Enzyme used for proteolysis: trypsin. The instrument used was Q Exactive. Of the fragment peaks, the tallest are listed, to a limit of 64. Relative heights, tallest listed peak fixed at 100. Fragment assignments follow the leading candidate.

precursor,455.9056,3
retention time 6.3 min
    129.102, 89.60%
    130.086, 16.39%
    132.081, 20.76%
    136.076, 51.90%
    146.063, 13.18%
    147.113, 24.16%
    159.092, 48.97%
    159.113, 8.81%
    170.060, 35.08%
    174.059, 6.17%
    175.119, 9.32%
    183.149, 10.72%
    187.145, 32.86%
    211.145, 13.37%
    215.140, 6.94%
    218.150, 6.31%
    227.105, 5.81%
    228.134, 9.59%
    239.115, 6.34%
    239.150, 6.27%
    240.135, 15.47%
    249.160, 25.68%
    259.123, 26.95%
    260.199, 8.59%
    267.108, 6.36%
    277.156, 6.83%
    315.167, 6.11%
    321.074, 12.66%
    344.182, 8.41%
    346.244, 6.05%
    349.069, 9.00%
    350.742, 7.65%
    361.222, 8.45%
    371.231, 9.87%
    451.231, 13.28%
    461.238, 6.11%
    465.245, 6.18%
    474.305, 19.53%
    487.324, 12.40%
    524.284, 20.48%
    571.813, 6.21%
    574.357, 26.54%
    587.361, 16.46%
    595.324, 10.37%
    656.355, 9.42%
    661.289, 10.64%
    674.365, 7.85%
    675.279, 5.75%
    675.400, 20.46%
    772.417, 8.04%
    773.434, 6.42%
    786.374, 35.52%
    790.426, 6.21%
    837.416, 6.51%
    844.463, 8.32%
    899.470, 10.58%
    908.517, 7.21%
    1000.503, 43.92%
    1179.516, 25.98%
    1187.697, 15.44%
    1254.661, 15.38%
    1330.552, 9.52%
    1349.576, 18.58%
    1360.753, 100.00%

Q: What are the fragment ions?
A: y1 (147.11) | y2 (260.20) | y4 (487.32) | y5 (574.36) | y6 (675.40) | y7 (790.43) | b2 (277.16) | y1-H2O (129.10) | y1-NH3 (130.09) | y3-NH3 (371.23) | y7-H2O (772.42) | y8-NH3 2+ (451.23) | a2 (249.16) | int. SVQ (315.17) | immonium Y (136.08)

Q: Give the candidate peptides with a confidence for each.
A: IYGNQDTSVQLK (prob. 0.99)
Likely also present: LYRPGSVAYVSR (3+, m/z 456.59): y1 (175.12) | y3 (361.22) | y4 (524.28) | y5 (595.32) | b6 (674.37) | b7 (773.43) | b8 (844.46) | y11 (1254.66)